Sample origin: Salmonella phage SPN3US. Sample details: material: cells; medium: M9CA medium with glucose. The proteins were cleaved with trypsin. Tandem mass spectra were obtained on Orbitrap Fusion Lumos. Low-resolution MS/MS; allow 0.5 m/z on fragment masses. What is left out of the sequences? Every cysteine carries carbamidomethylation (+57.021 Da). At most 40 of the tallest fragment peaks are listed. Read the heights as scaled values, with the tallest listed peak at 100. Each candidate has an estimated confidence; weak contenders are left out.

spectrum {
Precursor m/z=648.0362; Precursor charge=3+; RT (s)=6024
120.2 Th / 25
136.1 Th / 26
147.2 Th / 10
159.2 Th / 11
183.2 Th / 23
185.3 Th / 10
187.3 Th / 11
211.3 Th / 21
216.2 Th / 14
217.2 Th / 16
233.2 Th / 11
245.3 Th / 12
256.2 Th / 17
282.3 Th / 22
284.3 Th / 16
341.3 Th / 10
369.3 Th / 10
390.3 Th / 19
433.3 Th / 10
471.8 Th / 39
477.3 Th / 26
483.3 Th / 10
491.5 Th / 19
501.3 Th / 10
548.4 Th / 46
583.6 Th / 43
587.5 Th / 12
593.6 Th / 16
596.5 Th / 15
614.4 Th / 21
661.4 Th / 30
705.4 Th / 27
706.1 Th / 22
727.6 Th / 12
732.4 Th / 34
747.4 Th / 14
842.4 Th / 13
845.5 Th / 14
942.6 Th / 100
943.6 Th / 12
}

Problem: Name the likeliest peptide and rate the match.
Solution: TNTIALLSSVPLAIASGASR, almost certain, 99%

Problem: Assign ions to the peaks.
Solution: y(10) = 942.6; y(6) = 548.4; y(10)²⁺ = 471.8; y(8) = 732.4; y(7) = 661.4; y(5) = 477.3; b(6) = 614.4; y(4) = 390.3; b(6)-H2O = 596.5; b(2) = 216.2; y(9) = 845.5; b(7) = 727.6; y(10) M+1 = 943.6; b(5)-H2O = 483.3; b(5) = 501.3